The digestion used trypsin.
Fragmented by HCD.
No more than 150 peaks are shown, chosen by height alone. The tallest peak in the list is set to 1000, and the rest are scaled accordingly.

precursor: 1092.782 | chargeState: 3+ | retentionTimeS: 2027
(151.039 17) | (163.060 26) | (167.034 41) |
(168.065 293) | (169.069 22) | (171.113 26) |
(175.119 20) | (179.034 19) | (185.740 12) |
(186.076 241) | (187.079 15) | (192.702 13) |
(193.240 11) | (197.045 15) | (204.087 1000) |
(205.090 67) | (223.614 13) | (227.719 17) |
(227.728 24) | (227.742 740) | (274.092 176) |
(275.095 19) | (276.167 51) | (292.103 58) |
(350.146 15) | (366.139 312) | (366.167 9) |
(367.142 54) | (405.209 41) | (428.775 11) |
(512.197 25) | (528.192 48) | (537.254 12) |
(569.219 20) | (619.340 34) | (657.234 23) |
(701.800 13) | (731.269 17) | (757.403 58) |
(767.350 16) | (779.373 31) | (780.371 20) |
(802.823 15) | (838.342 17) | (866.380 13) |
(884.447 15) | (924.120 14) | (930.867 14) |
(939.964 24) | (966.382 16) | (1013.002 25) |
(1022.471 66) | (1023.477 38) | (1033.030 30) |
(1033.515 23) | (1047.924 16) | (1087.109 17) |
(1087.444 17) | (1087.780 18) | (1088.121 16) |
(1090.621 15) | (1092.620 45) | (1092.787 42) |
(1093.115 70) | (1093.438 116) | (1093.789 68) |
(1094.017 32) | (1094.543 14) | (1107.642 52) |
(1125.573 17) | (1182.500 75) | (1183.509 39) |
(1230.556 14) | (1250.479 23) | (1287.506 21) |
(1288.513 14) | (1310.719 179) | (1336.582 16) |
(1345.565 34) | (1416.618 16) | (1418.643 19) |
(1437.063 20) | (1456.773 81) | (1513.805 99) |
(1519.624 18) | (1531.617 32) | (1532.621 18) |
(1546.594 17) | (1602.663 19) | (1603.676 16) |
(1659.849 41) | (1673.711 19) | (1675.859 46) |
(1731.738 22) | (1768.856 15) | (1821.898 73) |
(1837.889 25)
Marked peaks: 175.119 y1 | 276.167 y2 | 405.209 y3 | 619.340 y5 | 779.373 y6 | 1022.471 y8 | 1182.500 y9 | 1345.565 y10 | 1531.617 y12 | 1602.663 y13 | 1673.711 y14 | 171.113 b2 | 767.350 b7 | 1287.506 b12 | 1546.594 b14 | 930.867 b18 2+ | 966.382 b19 2+ | 1047.924 b20 2+ | 1087.109 prec-NH3 3+ | 780.371 y6 M+1 | 1023.477 y8 M+1 | 1087.444 prec-NH3 3+ M+1 | 1087.780 prec-NH3 3+ M+2 | 1088.121 prec-NH3 3+ M+3 | 1183.509 y9 M+1 | 1288.513 b12 M+1 | 1532.621 y12 M+1 | 1603.676 y13 M+1
First choice: VAAC[+57.0215]EVHSTC[+57.0215]GDC[+57.0215]VGAADAYC[+57.0215]GWC[+57.0215]TLETR (90%)
Modifications: carbamidomethylation on C4, carbamidomethylation on C10, carbamidomethylation on C13, carbamidomethylation on C21 and carbamidomethylation on C24
Molecular formula: C132H202N40O48S5
Matched intensity: 14%
Measured neutral mass: 3275.324 Da
Residues the ladder does not order: V1-A2, A3-H7, S8-D12, C13-V14, G22-W23, T25-L26